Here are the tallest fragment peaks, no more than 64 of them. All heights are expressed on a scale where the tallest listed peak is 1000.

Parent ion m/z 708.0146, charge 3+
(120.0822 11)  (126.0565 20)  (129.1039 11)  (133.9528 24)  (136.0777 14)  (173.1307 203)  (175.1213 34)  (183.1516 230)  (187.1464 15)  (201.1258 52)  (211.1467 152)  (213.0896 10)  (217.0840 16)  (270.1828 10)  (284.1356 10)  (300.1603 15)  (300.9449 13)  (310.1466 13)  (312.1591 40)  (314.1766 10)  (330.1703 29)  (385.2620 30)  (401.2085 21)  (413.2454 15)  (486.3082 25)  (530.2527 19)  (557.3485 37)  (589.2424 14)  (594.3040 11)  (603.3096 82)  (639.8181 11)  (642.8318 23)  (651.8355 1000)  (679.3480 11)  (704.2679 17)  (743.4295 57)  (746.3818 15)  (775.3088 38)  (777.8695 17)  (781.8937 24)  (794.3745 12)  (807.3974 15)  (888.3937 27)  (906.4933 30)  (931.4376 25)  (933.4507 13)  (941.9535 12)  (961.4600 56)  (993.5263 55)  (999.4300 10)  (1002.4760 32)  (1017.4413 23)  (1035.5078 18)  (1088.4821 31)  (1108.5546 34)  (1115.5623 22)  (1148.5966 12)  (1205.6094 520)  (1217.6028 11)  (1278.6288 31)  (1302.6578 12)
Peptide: SLGGGGMANVYLAHDEFLDR
Conf.: fairly confident, 90%
Modifications: none; Formula: C92H140N26O30S; Calculated mass: 2120.9949 Da; Error: +12.7 ppm; Explained intensity: 17%; Bond coverage: 10 of 19; Measured neutral mass: 2121.022 Da
Ion assignments:
ion	m/z
immonium F	120.0822
immonium Y	136.0777
a2	173.1307
y1	175.1213
b2	201.1258
y10 2+	639.8181
y5	679.3480
y12 2+	746.3818
b16-H2O 2+	777.8695
y13 2+	781.8937
y6	794.3745
y7	931.4376
y18 2+	961.4600
y8	1002.4760
y9	1115.5623
y10	1278.6288
Probable co-eluting peptide: LPPDSYWATPLR (2+, m/z 708.38): b2 211.1467, y3 385.2620, y4 486.3082, y5 557.3485, y6 743.4295, y7 906.4933, y8 993.5263, y9 1108.5546, y10 1205.6094, y11 1302.6578

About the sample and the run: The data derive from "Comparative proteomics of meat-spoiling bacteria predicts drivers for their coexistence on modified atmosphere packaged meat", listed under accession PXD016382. Sample details: material: bacterial cells; medium: meat simulation medium; time: exponential growth phase. Digest: trypsin. The instrument was Q Exactive HF-X, and the fragmentation method was HCD.